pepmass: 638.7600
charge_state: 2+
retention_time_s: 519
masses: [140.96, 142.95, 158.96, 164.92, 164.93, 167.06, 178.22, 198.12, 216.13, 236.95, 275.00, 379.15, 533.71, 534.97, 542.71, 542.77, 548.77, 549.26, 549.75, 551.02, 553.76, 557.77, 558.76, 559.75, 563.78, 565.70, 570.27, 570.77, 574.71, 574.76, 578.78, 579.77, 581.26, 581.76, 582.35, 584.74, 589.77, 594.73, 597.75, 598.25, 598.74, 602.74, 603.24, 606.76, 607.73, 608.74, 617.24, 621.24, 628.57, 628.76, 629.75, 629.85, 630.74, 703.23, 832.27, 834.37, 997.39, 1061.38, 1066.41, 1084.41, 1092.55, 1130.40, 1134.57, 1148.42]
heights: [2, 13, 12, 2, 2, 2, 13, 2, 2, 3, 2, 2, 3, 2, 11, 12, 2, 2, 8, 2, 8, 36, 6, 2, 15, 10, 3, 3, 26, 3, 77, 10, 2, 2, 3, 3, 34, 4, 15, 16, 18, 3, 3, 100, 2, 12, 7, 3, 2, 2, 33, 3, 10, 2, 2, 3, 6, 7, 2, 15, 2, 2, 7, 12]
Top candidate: KSTQETHC[+45.9877]M[+15.9949]K with a sodium ion in place of a proton (+21.982 Da); the site is not settled [0.35]
Observed mass: 1275.505 Da
Ion assignments: 832.27 is y6 | 1061.38 is y8 +TQ | 1148.42 is y9 +S | 574.71 is y9++ | 216.13 is b2 +KS | 834.37 is b7 | 1130.40 is b9 +C[+45.9877]M[+15.9949] | 565.70 is b9++ | 379.15 is y3-CH4SO | 997.39 is y8-CH4SO | 1084.41 is y9-CH4SO | 542.71 is y9-CH4SO++ | 198.12 is b2-H2O | 1066.41 is b9-CH4SO | 606.76 is prec-CH4SO++ | 629.75 is prec-H2O++

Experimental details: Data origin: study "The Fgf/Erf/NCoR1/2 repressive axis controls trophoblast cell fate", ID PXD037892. Sample from Mus musculus. Anti-FLAG M2 co-immunoprecipitation from nuclear extracts of Tbl1x-3xFlag trophoblast stem cells; on-bead trypsin/LysC digestion; nano RSLC coupled to Orbitrap Fusion Lumos or Q Exactive HF. The sample: strain: TSGFP trophoblast stem cell line; material: trophoblast stem cells; genotype: Tbl1x-3xFlag overexpression; treatment: PD0325901; dose: 3 µM; extract: anti-FLAG co-immunoprecipitation of nuclear extract, on-bead digest; method: Orbitrap Fusion Lumos. Enzyme used for proteolysis: trypsin. Method used for fragmentation: HCD.